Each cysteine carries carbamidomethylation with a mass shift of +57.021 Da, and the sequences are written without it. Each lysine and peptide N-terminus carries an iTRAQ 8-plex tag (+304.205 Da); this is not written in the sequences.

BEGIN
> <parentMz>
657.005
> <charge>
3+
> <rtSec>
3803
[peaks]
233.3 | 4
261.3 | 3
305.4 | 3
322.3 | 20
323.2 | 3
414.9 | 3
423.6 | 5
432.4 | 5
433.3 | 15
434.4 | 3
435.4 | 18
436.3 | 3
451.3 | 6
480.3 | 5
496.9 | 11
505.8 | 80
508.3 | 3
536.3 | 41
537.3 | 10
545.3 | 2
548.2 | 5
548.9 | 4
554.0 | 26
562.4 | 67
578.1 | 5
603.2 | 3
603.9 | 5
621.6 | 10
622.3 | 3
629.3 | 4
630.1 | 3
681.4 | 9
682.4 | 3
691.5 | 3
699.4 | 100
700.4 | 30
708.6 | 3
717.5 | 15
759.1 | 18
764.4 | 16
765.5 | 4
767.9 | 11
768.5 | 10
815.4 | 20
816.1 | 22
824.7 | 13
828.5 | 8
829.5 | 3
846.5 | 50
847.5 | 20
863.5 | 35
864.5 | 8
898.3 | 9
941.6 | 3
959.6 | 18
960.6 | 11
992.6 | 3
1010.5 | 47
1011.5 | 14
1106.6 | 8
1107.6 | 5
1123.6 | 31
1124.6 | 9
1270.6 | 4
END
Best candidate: QTDDVM[Oxidation]LFYTIFR, 99%
Modifications: oxidation on M6 | Formula: C83[13C]7H137N20[15N]O26S | Cleavages seen: 10 of 12 | From protein: Regulator of MON1-CCZ1 complex (Rmc1, Q5PPI8) | Measured neutral mass: 1967.993 Da
Peak annotations:
y2 +FR	322.3
y3 +I	435.4
y4 +T	536.3
y5 +Y	699.4
y6 +F	846.5
y7 +L	959.6
y7++	480.3
y8 +M[Oxidation]	1106.6
y8++	554.0
b1 +Q	433.3
b4 +TDD	764.4
b5 +V	863.5
b6 +M[Oxidation]	1010.5
b6++	505.8
b7 +L	1123.6
b7++	562.4
b8 +F	1270.6
b9++ +Y	717.5
b10++ +T	767.9
b11++ +I	824.7
b12++ +F	898.3
y5-H2O	681.4
y6-H2O	828.5
y6-H2O++	414.9
y7-H2O	941.6
b6-H2O	992.6
b6-H2O++	496.9
b9-H2O++	708.6
b10-H2O++	759.1
b1 13C	434.4
y3 13C	436.3
y4 13C	537.3
y5 13C	700.4
b4 13C	765.5
y6 13C	847.5
b5 13C	864.5
y7 13C	960.6
b6 13C	1011.5
y8 13C	1107.6
b7 13C	1124.6

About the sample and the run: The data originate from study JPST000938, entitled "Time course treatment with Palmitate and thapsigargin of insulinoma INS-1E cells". organism=Rattus rattus. Conditions of this sample: material: INS-1E insulinoma cells; strain: INS-1E. Protease used: trypsin. Setup: LTQ Orbitrap Velos, CID. MS2 resolution: low (0.5 m/z tolerance).